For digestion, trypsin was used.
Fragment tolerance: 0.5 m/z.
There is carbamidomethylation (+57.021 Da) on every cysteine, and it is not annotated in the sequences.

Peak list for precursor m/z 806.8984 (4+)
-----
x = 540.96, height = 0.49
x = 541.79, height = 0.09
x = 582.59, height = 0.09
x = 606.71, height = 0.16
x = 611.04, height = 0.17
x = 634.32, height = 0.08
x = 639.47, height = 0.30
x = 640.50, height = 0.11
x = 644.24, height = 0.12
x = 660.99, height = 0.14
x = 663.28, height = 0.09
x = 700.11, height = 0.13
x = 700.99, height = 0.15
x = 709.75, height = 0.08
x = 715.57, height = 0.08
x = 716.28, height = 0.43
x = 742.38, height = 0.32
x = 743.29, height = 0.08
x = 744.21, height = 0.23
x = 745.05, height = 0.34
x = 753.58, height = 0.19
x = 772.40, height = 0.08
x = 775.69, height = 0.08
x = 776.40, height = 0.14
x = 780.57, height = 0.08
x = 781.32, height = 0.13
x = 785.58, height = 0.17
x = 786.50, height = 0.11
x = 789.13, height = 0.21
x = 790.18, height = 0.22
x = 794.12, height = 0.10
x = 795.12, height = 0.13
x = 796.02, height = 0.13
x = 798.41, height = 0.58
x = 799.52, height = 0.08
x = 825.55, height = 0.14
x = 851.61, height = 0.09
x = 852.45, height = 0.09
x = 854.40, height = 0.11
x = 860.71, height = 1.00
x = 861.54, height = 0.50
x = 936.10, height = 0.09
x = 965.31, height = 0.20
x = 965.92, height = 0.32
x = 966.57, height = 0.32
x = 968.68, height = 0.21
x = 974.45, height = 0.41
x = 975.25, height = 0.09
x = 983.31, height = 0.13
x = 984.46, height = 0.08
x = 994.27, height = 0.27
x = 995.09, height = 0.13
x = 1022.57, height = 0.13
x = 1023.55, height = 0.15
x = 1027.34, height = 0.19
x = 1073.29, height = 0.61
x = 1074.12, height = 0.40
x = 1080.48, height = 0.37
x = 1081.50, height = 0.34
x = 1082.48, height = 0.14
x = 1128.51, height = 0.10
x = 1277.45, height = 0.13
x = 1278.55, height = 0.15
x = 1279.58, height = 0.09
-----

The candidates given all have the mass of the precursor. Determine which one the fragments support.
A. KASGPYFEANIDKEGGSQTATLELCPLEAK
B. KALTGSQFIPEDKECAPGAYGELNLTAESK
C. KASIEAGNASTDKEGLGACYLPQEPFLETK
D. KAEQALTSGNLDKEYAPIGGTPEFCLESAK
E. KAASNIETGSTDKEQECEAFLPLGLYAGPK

The peptide is KAEQALTSGNLDKEYAPIGGTPEFCLESAK (D).

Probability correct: 0.99
Peak assignments: 854.40: y7; 983.31: y8; 1080.48: y9; 540.96: y9++; 753.58: y14++; 789.13: y15++; 742.38: b7; 860.71: b16++; 965.92: b18++; 994.27: b19++; 1022.57: b20++; 1073.29: b21++; 715.57: b21+++; 974.45: b27+++; 1278.55: y12-NH3; 851.61: b16-H2O++; 743.29: b7 isotope; 984.46: y8 isotope; 1279.58: y12-NH3 isotope